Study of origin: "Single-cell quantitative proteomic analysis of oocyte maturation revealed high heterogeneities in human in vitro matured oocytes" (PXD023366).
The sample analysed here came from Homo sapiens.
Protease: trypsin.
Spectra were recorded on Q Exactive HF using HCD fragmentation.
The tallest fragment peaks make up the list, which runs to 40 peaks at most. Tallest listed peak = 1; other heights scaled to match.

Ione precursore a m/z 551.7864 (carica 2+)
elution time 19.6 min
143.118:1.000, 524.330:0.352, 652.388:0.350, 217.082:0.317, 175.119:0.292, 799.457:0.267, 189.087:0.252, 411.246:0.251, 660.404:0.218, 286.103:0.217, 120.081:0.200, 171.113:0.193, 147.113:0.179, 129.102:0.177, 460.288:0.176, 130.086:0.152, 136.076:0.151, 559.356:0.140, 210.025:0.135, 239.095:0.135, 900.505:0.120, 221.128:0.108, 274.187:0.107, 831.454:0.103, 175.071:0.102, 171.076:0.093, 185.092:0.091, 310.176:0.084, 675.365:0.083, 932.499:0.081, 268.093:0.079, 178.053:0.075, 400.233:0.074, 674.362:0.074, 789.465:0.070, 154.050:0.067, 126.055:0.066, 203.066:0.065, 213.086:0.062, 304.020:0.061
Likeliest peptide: DSTFQLHVR (confidence 99%)
Modified residues: none; Calculated monoisotopic mass: 1101.5567 Da; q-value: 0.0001; Order not shown by the fragments: D1-S2
Explained peaks: y1 (175.12) | y2 (274.19) | y3 (411.25) | y4 (524.33) | y5 (652.39) | y6 (799.46) | y6++ (400.23) | y7 (900.51) | b2 (203.07) | b3-H2O (286.10) | a2 (175.07) | imm(F) (120.08)